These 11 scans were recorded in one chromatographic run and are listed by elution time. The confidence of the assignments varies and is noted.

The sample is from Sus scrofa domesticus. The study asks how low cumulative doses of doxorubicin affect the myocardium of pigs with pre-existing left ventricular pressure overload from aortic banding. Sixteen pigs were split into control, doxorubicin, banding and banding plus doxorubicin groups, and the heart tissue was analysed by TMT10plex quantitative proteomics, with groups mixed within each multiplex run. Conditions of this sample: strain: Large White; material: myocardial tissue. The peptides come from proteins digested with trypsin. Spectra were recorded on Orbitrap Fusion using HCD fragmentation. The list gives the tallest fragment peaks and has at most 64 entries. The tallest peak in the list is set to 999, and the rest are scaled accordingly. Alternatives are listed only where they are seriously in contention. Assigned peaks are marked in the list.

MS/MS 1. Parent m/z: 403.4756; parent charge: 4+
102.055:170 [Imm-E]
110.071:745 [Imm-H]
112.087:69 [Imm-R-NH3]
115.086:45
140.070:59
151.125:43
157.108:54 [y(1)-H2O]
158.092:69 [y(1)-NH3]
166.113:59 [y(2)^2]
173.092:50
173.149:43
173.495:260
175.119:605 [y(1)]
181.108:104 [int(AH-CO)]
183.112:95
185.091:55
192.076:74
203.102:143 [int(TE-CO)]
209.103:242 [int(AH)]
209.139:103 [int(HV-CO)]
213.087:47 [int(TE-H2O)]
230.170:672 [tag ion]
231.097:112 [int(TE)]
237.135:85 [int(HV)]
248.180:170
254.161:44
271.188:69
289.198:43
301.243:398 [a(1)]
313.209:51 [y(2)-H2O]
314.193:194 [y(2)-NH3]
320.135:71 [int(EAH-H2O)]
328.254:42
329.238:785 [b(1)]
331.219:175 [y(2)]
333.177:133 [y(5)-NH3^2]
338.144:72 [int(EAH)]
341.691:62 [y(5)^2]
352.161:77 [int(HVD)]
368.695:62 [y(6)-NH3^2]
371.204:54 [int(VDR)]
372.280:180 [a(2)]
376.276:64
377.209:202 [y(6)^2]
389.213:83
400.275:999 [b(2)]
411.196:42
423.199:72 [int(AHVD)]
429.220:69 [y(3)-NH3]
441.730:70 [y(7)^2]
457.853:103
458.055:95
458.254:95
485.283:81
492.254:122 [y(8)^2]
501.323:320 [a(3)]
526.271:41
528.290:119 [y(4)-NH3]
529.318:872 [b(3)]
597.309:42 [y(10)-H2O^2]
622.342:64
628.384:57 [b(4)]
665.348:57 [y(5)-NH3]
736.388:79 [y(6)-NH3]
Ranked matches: {"[TMT6plex]-VAEVTEAHVDRR": "99%"}

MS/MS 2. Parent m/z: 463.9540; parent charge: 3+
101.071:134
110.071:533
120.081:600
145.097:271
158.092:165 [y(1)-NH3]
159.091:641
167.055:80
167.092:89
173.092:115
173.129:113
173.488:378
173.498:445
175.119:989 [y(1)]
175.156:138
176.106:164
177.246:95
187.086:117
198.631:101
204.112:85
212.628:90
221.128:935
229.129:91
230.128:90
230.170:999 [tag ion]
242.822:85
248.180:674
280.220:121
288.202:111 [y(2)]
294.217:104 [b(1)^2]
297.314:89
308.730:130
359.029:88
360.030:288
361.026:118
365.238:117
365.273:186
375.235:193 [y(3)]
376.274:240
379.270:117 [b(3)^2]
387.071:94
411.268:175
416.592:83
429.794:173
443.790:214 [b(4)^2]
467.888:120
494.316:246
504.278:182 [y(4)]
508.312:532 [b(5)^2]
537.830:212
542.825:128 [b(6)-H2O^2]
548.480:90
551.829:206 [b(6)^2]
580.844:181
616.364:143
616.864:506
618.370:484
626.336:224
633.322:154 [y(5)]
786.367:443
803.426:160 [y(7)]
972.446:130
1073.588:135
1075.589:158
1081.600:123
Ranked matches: {"[TMT6plex]-K[TMT6plex]GIEESLR": "99%"}

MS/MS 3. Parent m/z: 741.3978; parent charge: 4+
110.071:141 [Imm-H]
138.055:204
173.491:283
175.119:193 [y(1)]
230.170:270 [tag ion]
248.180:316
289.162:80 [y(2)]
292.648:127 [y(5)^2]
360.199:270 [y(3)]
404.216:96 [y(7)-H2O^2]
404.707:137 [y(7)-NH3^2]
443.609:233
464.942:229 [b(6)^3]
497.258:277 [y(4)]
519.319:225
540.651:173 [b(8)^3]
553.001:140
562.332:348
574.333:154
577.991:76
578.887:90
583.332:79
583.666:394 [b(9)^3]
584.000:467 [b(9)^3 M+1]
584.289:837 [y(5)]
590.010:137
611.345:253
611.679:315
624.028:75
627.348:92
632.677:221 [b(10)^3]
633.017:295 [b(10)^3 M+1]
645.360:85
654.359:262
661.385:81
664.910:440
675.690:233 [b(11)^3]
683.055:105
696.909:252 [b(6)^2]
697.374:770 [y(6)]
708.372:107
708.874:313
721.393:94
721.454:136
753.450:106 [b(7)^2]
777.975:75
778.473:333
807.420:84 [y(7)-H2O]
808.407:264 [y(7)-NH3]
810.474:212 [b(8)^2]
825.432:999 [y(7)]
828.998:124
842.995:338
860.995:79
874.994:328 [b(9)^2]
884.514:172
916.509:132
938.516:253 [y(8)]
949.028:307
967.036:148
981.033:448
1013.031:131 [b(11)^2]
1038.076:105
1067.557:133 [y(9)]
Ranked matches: {"[TMT6plex]-K[TMT6plex]K[TMT6plex]M[Oxidation]EGDLNEM[Oxidation]EIQLSHANR": "99%"}

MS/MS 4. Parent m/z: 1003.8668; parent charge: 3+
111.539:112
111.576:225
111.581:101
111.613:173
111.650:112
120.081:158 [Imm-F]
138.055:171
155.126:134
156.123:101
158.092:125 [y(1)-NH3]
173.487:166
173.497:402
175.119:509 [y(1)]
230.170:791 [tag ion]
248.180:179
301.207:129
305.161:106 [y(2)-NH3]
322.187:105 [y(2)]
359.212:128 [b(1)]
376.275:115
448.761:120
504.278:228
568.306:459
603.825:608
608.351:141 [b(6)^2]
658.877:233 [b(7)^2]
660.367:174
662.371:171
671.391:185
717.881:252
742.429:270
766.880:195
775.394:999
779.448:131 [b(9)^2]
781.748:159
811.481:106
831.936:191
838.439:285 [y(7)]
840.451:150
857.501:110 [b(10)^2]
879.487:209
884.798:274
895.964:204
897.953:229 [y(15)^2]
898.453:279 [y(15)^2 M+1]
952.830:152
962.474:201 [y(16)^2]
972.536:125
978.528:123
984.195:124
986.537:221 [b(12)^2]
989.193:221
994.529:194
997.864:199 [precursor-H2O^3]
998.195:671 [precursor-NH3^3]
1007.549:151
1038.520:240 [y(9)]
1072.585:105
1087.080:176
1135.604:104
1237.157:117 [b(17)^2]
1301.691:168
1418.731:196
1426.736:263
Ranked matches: {"[TMT6plex]-EK[TMT6plex]LQEETLQREEAESTLQSFR": "99%"}

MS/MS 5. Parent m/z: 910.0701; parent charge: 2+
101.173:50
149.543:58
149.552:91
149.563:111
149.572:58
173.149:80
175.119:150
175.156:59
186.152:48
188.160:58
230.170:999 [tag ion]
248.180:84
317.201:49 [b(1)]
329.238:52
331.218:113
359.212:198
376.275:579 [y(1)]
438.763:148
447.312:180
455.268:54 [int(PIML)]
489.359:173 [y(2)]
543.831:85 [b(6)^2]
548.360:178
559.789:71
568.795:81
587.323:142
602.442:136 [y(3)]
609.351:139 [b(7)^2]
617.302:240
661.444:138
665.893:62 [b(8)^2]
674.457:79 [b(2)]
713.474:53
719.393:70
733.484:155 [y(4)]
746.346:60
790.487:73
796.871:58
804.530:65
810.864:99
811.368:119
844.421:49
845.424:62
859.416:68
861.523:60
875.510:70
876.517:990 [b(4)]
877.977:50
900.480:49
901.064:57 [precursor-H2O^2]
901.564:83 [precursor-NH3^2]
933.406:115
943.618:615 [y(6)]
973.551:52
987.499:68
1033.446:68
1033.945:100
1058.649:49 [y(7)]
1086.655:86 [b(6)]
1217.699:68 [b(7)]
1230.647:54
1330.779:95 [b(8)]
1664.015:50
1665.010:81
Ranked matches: {"[TMT6plex]-SK[TMT6plex]SDPIMLLK[TMT6plex]": "99%"}
Probably mixed in: [TMT6plex]-EMTERLEDEEEMNAELTAK[TMT6plex] (3+), giving y(2) 447.31, y(3) 548.36, y(4) 661.44, y(5) 790.49, y(6) 861.52

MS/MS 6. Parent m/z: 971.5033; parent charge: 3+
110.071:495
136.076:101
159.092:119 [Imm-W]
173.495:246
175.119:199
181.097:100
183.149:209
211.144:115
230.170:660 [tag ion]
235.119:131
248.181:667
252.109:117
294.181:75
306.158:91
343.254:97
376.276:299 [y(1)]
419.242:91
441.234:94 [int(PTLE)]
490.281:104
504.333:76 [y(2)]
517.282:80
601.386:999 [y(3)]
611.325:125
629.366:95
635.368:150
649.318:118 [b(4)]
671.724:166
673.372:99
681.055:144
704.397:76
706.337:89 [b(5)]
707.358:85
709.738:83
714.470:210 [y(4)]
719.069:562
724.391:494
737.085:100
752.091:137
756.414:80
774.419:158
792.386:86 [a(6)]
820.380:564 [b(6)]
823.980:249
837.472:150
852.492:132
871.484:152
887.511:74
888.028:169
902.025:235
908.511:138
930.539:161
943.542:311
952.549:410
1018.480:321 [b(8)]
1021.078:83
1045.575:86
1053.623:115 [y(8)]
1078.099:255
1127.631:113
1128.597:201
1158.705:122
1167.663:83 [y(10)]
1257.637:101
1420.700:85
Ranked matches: {"[TMT6plex]-C[Carbamidomethyl]SATGNPTPTLEWTGGPGGQLPQK[TMT6plex]": "90%"}

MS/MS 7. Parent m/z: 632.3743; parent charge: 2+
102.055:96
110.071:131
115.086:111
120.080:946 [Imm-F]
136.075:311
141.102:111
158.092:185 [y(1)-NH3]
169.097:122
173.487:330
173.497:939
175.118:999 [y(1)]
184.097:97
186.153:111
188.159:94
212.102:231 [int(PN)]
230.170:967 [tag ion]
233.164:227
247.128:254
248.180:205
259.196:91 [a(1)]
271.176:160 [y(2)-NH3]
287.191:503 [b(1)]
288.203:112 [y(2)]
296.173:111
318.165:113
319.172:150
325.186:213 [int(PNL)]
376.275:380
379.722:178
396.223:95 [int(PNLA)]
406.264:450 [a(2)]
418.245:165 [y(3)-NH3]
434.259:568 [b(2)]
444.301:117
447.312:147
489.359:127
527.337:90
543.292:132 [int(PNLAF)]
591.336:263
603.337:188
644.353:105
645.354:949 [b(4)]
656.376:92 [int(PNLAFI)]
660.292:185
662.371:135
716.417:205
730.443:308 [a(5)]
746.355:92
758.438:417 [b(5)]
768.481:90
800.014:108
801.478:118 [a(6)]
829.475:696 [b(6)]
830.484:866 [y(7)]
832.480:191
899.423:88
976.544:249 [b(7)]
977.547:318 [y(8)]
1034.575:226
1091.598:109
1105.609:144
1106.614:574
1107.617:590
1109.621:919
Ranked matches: {"[TMT6plex]-GFPNLAFIR": "99%"}

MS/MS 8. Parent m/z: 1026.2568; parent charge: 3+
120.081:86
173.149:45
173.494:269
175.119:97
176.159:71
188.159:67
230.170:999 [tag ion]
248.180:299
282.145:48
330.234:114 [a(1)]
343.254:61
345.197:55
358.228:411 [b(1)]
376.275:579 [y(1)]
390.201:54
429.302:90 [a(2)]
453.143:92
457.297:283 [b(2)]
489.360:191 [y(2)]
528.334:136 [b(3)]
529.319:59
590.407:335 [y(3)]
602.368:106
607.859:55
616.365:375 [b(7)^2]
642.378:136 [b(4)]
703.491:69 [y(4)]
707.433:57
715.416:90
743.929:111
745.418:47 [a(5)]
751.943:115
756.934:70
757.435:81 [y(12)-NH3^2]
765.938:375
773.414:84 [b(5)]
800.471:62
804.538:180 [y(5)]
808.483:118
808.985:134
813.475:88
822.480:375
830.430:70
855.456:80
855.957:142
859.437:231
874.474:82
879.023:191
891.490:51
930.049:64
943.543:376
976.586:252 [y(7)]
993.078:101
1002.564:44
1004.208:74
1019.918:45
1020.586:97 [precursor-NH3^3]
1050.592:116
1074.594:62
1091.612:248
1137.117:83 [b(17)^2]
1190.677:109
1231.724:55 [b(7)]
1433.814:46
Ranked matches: {"[TMT6plex]-QVANMTK[TMT6plex]P[Oxidation]TTVIEVNGDTITIK[TMT6plex]": "65%", "[TMT6plex]-QVANM[Oxidation]TK[TMT6plex]PTTVIEVNGDTITIK[TMT6plex]": "30%"}
The site of the modification is ambiguous.

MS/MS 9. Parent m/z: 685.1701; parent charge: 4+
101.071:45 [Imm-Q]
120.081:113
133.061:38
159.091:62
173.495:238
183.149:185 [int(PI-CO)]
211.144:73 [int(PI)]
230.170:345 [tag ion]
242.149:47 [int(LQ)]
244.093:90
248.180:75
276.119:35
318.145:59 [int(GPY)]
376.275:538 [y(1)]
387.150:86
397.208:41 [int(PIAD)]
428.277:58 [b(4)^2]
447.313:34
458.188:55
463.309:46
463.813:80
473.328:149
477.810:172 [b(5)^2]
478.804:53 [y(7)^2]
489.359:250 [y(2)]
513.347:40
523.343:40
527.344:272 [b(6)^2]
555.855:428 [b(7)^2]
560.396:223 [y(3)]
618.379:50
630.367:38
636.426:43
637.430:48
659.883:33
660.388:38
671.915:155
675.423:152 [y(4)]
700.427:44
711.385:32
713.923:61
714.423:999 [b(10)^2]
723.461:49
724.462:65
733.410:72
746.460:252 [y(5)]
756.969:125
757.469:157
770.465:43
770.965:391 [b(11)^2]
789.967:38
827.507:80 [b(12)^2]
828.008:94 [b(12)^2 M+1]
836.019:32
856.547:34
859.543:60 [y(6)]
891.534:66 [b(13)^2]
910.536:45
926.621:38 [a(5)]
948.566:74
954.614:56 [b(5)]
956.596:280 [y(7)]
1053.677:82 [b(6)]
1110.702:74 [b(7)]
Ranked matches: {"[TMT6plex]-K[TMT6plex]GPNVVGPYGLLQPIADALK[TMT6plex]": "99%"}

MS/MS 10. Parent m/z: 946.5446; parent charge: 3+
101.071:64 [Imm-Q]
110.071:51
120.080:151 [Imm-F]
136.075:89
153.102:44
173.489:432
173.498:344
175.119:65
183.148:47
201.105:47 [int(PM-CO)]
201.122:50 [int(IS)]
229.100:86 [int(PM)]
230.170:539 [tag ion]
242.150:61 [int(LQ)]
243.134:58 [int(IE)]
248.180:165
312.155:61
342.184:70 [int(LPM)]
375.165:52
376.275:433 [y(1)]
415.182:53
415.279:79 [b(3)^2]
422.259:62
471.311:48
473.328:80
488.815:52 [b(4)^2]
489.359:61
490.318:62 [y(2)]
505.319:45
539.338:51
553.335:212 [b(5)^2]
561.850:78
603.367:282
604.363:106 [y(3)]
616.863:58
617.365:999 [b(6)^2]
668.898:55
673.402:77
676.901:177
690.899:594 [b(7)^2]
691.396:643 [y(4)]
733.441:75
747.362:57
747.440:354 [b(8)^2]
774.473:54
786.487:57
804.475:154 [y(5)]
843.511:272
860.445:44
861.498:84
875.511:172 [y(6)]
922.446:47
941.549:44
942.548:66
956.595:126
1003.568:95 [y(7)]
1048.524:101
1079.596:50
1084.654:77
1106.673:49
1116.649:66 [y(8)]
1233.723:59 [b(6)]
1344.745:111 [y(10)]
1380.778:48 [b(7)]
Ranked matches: {"[TMT6plex]-K[TMT6plex]IEFEQFLPMLQAISNNK[TMT6plex]": "99%"}

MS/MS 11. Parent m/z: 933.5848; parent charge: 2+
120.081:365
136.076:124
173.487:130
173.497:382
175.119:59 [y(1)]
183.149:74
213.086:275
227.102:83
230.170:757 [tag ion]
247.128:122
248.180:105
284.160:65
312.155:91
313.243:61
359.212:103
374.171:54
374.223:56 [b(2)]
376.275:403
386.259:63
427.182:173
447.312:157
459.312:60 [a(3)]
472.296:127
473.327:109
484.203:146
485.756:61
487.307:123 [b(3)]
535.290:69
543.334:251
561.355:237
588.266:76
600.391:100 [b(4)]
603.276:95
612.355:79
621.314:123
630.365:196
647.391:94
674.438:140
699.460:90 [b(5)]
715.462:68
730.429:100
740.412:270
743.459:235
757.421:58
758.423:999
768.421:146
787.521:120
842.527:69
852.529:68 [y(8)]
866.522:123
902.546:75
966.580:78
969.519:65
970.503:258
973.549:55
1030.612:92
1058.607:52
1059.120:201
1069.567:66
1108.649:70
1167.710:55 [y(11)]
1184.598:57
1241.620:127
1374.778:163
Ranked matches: {"[TMT6plex]-SGLLVLTTPLASLVPR": "90%"}